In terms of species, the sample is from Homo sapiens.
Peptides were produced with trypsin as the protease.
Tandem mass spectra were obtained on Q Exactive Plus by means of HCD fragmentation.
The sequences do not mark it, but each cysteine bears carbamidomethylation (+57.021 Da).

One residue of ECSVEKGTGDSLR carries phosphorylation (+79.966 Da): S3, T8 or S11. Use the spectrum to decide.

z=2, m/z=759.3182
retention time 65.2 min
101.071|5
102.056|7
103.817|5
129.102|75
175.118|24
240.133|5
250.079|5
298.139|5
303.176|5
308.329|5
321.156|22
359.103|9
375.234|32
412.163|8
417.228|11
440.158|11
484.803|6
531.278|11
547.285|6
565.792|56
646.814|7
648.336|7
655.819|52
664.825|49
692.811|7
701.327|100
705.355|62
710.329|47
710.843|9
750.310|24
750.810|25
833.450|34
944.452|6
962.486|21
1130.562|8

Site = S3; peptide = ECS[+79.9663]VEKGTGDSLR. The modification must be on S3, not on T8, to fit y7 at 705.355, y8 at 833.450 and y9 at 962.486. Localization to S3 is in line with y3 at 375.234, y7 at 705.355 and y8 at 833.450; localization to S11 is not.

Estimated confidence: confident
Annotation:
102.06 a1
175.12 y1
359.10 b3-H3PO4
375.23 y3
417.23 y8^2+
531.28 y10^2+
547.29 y5
565.79 y11-H3PO4^2+
648.34 y6
705.36 y7
710.33 parent-H3PO4^2+
750.31 parent-H2O^2+
750.81 parent-NH3^2+
833.45 y8
962.49 y9
1130.56 y11-H3PO4